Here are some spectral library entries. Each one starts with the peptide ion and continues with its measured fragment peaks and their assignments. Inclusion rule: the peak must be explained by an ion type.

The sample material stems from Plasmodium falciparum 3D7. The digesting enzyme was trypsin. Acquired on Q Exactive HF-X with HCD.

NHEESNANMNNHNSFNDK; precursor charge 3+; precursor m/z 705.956
(147.113 | 22) <y1+>
(224.115 | 12) <a2+>
(235.083 | 80) <b2-NH3+>
(252.110 | 100) <b2+>
(262.144 | 27) <y2+>
(364.127 | 16) <b3-NH3+>
(376.187 | 15) <y3+>
(381.154 | 19) <b3+>
(510.194 | 13) <b4+>
(523.245 | 7) <y4+>
(610.288 | 18) <y5+>
(861.389 | 43) <y7+>
(868.362 | 9) <y15++>
(896.348 | 13) <b8+>
(932.888 | 12) <y16++>
(958.420 | 9) <y8-NH3+>
(1027.395 | 9) <b9+>
(1089.474 | 17) <y9+>
Conf.: firm

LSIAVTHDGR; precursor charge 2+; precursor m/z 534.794
(74.061 | 5) <T immonium>
(86.097 | 100) <L/I immonium>
(173.129 | 18) <a2+>
(201.124 | 28) <b2+>
(232.141 | 21) <y2+>
(296.198 | 13) <b3-H2O+>
(378.195 | 9) <y7++>
(385.245 | 7) <b4+>
(434.736 | 6) <y8++>
(478.255 | 5) <y9++>
(484.226 | 9) <y4+>
(585.274 | 29) <y5+>
(684.344 | 22) <y6+>
(755.380 | 31) <y7+>
(868.466 | 8) <y8+>
(955.498 | 4) <y9+>
Conf.: firm

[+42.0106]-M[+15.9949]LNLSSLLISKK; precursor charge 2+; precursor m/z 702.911
(129.103 | 28) <y1-H2O+>
(190.054 | 100) <b1+>
(200.140 | 12) <int. LN-CO>
(216.134 | 5) <int. SK>
(228.136 | 17) <int. LN>
(303.139 | 10) <b2+>
(353.182 | 10) <b3-CH4SO+>
(362.242 | 19) <y3+>
(417.183 | 16) <b3+>
(475.327 | 8) <y4+>
(530.265 | 13) <b4+>
(608.393 | 6) <y11++>
(875.560 | 32) <y8+>
(988.642 | 18) <y9+>
(1102.679 | 12) <y10+>
(1215.775 | 10) <y11+>
Conf.: firm

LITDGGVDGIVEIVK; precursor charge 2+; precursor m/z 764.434
(129.103 | 15) <y1-H2O+>
(130.087 | 6) <y1-NH3+>
(147.113 | 13) <y1+>
(199.181 | 100) <a2+>
(215.139 | 9) <int. IT>
(217.083 | 9) <int. TD>
(227.176 | 44) <b2+>
(246.182 | 9) <y2+>
(286.139 | 7) <int. DGI>
(328.226 | 6) <b3+>
(329.144 | 4) <int. DGGV>
(331.125 | 7) <int. TDGG>
(359.264 | 7) <y3+>
(488.309 | 12) <y4+>
(587.379 | 15) <y5+>
(757.483 | 17) <y7+>
(872.512 | 31) <y8+>
(971.589 | 7) <y9+>
(1028.599 | 11) <y10+>
(1085.625 | 26) <y11+>
(1200.651 | 17) <y12+>
(1283.686 | 3) <y13-H2O+>
(1301.699 | 40) <y13+>
Conf.: firm